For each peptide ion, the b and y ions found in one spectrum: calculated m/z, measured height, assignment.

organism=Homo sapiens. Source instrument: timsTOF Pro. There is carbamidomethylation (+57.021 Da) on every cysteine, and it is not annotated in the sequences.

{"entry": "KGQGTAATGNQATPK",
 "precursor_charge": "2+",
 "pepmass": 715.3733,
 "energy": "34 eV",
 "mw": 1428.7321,
 "moz": [371.204, 715.373, 816.421, 1014.496],
 "height": [21, 100, 60, 31],
 "ion": ["b4", "y7", "y8", "b11"]}

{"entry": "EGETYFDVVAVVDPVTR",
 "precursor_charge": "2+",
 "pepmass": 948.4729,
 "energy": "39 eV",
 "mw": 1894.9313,
 "moz": [417.162, 472.288, 580.225, 587.315, 686.383, 727.293, 785.452, 842.320, 856.489, 941.389, 955.557, 1040.457, 1054.625, 1111.494, 1169.652, 1210.563, 1309.631, 1316.721],
 "height": [8, 75, 100, 59, 58, 37, 50, 16, 43, 17, 17, 16, 40, 39, 19, 37, 17, 31],
 "ion": ["b4", "y4", "b5", "y5", "y6", "b6", "y7", "b7", "y8", "b8", "y9", "b9", "y10", "b10", "y11", "b11", "b12", "y12"]}

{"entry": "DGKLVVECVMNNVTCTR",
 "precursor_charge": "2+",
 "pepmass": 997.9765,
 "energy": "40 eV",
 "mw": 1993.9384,
 "moz": [436.197, 513.303, 612.372, 741.414, 750.356, 864.399, 901.445, 1000.513, 1131.554, 1254.539],
 "height": [13, 59, 29, 56, 55, 29, 11, 100, 36, 28],
 "ion": ["y3", "b5", "b6", "b7", "y6", "y7", "b8", "b9", "b10", "y10"]}

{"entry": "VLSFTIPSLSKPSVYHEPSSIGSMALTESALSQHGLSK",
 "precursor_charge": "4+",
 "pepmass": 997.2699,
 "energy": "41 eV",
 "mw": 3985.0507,
 "moz": [541.309, 548.308, 756.400, 786.906, 1027.553],
 "height": [26, 34, 54, 100, 17],
 "ion": ["y5", "b5", "y7", "y15 2+", "y10"]}

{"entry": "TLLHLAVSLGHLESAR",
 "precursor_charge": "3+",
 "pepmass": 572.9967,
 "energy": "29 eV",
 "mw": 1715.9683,
 "moz": [485.259, 570.312, 575.315, 578.366, 626.854, 695.383, 712.374, 748.472, 769.395, 969.511, 1139.617],
 "height": [57, 100, 61, 64, 81, 38, 21, 25, 25, 23, 42],
 "ion": ["y9 2+", "y11 2+", "y5", "b5", "y12 2+", "y13 2+", "y6", "b7", "y7", "y9", "y11"]}

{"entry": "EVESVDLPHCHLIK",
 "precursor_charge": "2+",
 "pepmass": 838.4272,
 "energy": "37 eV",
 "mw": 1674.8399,
 "moz": [229.118, 445.193, 659.288, 670.370, 772.372, 904.482, 1132.593, 1416.658, 1447.736],
 "height": [93, 95, 34, 61, 100, 51, 58, 17, 22],
 "ion": ["b2", "b4", "b6", "y5", "b7", "y7", "y9", "b12", "y12"]}

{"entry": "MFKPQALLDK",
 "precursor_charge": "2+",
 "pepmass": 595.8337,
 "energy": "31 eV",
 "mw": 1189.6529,
 "moz": [262.140, 279.116, 407.211, 488.308, 559.345, 687.404, 703.360, 784.456, 816.444, 912.551, 929.528, 1059.620],
 "height": [94, 70, 56, 73, 61, 30, 28, 100, 23, 57, 35, 36],
 "ion": ["y2", "b2", "b3", "y4", "y5", "y6", "b6", "y7", "b7", "y8", "b8", "y9"]}

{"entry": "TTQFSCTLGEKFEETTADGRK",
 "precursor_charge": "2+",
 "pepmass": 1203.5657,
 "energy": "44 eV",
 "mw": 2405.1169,
 "moz": [565.262, 647.347, 1400.651, 1467.707, 1529.694],
 "height": [53, 24, 100, 24, 61],
 "ion": ["b5", "y6", "b12", "y13", "b13"]}

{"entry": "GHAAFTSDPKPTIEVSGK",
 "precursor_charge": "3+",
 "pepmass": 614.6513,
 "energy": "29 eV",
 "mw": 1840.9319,
 "moz": [195.088, 266.125, 291.166, 337.162, 390.235, 415.735, 479.782, 484.230, 519.277, 528.308, 585.278, 585.822, 632.361, 672.310, 726.859, 733.409, 753.396, 787.337, 788.914, 819.910, 824.433, 830.462, 884.390, 958.557, 1012.485, 1055.609, 1358.716],
 "height": [23, 22, 5, 27, 19, 80, 21, 20, 5, 100, 29, 26, 14, 29, 19, 18, 43, 56, 21, 11, 25, 40, 5, 20, 17, 5, 29],
 "ion": ["b2", "b3", "y3", "b4", "y4", "y8 2+", "y9 2+", "b5", "y5", "y10 2+", "b6", "y11 2+", "y6", "b7", "b14 2+", "y7", "y14 2+", "b8", "y15 2+", "b16 2+", "y16 2+", "y8", "b9", "y9", "b10", "y10", "y13"]}

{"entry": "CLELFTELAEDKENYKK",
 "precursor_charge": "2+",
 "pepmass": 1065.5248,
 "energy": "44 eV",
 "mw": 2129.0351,
 "moz": [403.165, 681.357, 764.365, 809.452, 1124.558, 1321.598, 1467.733, 1614.801],
 "height": [14, 56, 74, 100, 15, 26, 45, 12],
 "ion": ["b3", "y5", "b6", "y6", "y9", "b11", "y12", "y13"]}

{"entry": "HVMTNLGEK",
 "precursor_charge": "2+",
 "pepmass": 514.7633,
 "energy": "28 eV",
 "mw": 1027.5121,
 "moz": [237.135, 333.177, 446.261, 469.223, 560.304, 583.266, 661.352, 696.350, 753.371, 792.392, 882.414, 891.460],
 "height": [41, 37, 45, 24, 21, 18, 14, 20, 12, 100, 17, 8],
 "ion": ["b2", "y3", "y4", "b4", "y5", "b5", "y6", "b6", "b7", "y7", "b8", "y8"]}

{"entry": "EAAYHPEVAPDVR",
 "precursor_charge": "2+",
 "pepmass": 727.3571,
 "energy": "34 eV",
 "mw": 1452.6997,
 "moz": [272.124, 274.187, 435.187, 486.267, 557.304, 572.246, 656.373, 785.415, 798.342, 882.468, 897.410, 968.447, 1019.527, 1180.527, 1279.595],
 "height": [52, 73, 25, 38, 24, 100, 70, 47, 22, 76, 29, 35, 23, 92, 9],
 "ion": ["b3", "y2", "b4", "y4", "y5", "b5", "y6", "y7", "b7", "y8", "b8", "b9", "y9", "b11", "b12"]}

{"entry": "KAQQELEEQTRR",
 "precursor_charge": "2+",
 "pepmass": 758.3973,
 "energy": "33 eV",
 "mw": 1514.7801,
 "moz": [560.326, 585.299, 689.369, 931.496, 1188.597, 1341.676],
 "height": [43, 79, 95, 21, 100, 24],
 "ion": ["y4", "b5", "y5", "y7", "y9", "b11"]}